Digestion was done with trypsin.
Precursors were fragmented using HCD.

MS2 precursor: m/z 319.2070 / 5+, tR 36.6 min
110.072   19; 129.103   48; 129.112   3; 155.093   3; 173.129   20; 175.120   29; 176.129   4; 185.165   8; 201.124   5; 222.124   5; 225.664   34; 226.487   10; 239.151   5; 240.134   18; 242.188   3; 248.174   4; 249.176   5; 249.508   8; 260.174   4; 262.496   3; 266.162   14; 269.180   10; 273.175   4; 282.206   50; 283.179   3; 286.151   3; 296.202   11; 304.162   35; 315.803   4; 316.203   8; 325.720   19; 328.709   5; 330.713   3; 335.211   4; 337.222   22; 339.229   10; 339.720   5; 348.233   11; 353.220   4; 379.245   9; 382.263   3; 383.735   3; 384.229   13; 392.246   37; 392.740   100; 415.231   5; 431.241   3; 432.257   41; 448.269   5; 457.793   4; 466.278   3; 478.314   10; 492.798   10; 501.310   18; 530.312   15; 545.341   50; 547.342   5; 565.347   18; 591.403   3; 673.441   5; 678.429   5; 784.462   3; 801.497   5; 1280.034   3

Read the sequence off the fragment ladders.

With a charge of 5+, the precursor at m/z 319.2070 amounts to 1590.999 Da as a neutral molecule.

Beginning at water plus a proton (19.018), read the y ions from the C-terminus:
y1 175.120: +156.102 = R
y2 304.162: +129.042 = E
y3 432.257: +128.095 = K
y4 545.341: +113.084 = L/I
y5 673.441: +128.100 = K
y6 801.497: +128.056 = Q
Interval from the last y ion to the full peptide (MH+): 790.51 = a gap (residues unknown)

From the N-terminus, the b series, with one proton (1.007) as its origin:
b2 266.162: +265.155 = a gap consistent with H + K
b3 379.245: +113.083 = L/I
b4 478.314: +99.069 = V
b5 591.403: +113.089 = L/I
b6 678.429: +87.026 = S

Given the precursor mass, the b ion at 678.429 and the y ion at 801.497 break bonds that are 113.09 apart: L/I

What the steps support is (265.155 Da)LVLSLQKLKER; they leave the rest open. I and L are not distinguished.

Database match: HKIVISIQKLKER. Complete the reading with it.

Gap 265.155 -> HK (265.154)
The peptide's calculated mass is 1590.993 Da.

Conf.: confident
Explained peaks: y6-NH3^2+ (392.740); y4 (545.341); y3 (432.257); y6-H2O^2+ (392.246); y2 (304.162); y1 (175.120); y5^2+ (337.222); internal IS-CO (173.129); imm. H (110.072); y8^2+ (501.310); b2 (266.162); b5^2+ (296.202); y8-NH3^2+ (492.798); b4 (478.314); b3 (379.245); y6 (801.497); y3-NH3 (415.231); b6 (678.429); b6^2+ (339.720); y5-NH3^2+ (328.709); internal IS (201.124); y5 (673.441); prec-NH3^5+ (315.803); y4^2+ (273.175); y7^2+ (457.793); b5 (591.403); y6-NH3 (784.462); y2-H2O (286.151); imm. R (129.112); internal KI (242.188); b6-H2O^2+ (330.713)